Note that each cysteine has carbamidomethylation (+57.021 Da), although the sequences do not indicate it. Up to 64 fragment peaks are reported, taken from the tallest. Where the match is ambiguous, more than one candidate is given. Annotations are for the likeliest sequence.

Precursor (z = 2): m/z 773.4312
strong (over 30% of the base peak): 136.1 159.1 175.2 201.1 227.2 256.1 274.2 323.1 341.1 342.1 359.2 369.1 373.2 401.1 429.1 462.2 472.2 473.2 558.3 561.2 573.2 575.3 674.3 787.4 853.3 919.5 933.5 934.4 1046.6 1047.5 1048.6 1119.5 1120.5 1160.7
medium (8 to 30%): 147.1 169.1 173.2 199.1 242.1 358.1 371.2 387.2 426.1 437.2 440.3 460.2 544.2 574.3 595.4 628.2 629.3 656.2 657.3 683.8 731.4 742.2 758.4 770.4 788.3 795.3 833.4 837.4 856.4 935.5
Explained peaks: 147.1 -> y1, 159.1 -> a2, 169.1 -> b2-H2O, 242.1 -> y2-H2O, 256.1 -> b3-H2O, 274.2 -> b3, 369.1 -> b4-H2O, 373.2 -> y3, 387.2 -> b4, 472.2 -> y4, 595.4 -> b6-H2O, 933.5 -> y8, 1046.6 -> y9
Putative peptide: EGSIILTDNMVILK
Estimated probability: 0.99
PTMs: none; Precursor error: -0.3 ppm; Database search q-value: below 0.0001; From protein: Extracellular solute-binding protein, family 1 (Tery_2816, Q110T2)

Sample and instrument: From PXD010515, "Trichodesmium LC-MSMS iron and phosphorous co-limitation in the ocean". organism=Trichodesmium erythraeum IMS101. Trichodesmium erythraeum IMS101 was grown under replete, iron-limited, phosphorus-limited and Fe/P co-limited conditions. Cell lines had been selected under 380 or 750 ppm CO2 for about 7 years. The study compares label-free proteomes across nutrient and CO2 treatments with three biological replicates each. Sample details: strain: IMS101. Proteins were cut into peptides with trypsin. Instrument of acquisition: Orbitrap Fusion. Fragment m/z values are accurate only to about 0.5.